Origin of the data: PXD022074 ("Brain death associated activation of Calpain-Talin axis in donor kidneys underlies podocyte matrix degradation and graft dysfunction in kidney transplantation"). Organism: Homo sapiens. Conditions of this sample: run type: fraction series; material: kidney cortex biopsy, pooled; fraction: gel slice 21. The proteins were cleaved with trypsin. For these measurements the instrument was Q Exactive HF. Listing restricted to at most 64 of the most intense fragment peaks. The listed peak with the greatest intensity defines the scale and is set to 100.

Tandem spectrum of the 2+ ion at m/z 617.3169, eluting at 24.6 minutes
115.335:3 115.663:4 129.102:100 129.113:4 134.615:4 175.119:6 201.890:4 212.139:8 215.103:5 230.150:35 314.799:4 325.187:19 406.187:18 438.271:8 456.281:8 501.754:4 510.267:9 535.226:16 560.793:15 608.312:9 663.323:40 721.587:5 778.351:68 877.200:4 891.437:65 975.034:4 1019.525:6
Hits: {"(+42.01)-ATKIDKEAC(+57.02)R": "99%"}
Elemental formula: C50H88N16O18S
Precursor mass error: +0.7 ppm
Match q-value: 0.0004
Observed mass: 1232.619 Da
Residues the ladder does not order: A8-C9
Explained peaks: imm. R (129.113) | y1 (175.119) | internal TK-H2O (212.139) | b2 (215.103) | internal TK (230.150) | b3-H2O (325.187) | y3 (406.187) | b4-H2O (438.271) | b4 (456.281) | y8-NH3++ (501.754) | y8++ (510.267) | y4 (535.226) | y9++ (560.793) | p-H2O++ (608.312) | y5 (663.323) | y6 (778.351) | y7 (891.437) | y8 (1019.525)